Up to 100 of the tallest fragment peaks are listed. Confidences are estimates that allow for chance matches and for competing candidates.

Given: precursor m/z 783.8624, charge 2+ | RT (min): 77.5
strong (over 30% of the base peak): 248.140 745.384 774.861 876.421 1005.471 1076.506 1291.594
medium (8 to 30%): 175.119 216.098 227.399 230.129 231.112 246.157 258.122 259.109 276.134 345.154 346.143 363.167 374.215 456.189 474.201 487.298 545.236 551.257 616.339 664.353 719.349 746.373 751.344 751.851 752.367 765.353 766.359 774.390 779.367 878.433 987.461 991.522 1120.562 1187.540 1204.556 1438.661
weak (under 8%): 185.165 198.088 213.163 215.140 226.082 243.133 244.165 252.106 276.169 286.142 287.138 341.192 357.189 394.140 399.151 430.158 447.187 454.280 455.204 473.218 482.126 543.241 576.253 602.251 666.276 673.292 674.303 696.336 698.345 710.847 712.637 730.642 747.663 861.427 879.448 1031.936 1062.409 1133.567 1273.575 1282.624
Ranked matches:
1. QFSQAEMEELQAR	0.99
Modifications: none
Molecular formula: C65H103N19O24S
Precursor mass error: -2.7 ppm
Intensity explained: 66%
Cleavages seen: 12 of 12
Source protein: Cell division protein DivIVA (divIVA, Q8CWP9)
Residues: 203-215
Species: Streptococcus pneumoniae
Stretches of unproven order: none
Fragment assignments: 1076.506 y9; 1291.594 y11; 1005.471 y8; 876.421 y7; 774.861 p-18(2+); 248.140 a2; 745.384 y6; 616.339 y5; 1204.556 y10; 345.154 b3-18; 216.098 SQ internal; 487.298 y4; 363.167 b3; 259.109 b2-17; 545.236 b5-17; 175.119 y1; 258.122 b2-18; 987.461 y8-18; 346.143 b3-17; 1187.540 y10-17; 374.215 y3; 276.134 b2; 474.201 b4-17; 246.157 y2; 1438.661 y12; 473.218 b4-18; 1273.575 y11-18; 198.088 SQ-18 internal; 215.140 EL-28 internal; 1062.409 b9-18; 357.189 y3-17; 673.292 b6-18; 243.133 EL internal

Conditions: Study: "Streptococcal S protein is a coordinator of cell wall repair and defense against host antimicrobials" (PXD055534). This sample is of Streptococcus pneumoniae D39 origin. Sample details: strain: D39; material: cell lysate; medium: C+Y medium; time: exponential phase (OD600 0.2); extract: GFP-Trap pull-down. Protease for the digest: trypsin. The mass spectrometer used for acquisition was Orbitrap Exploris 480.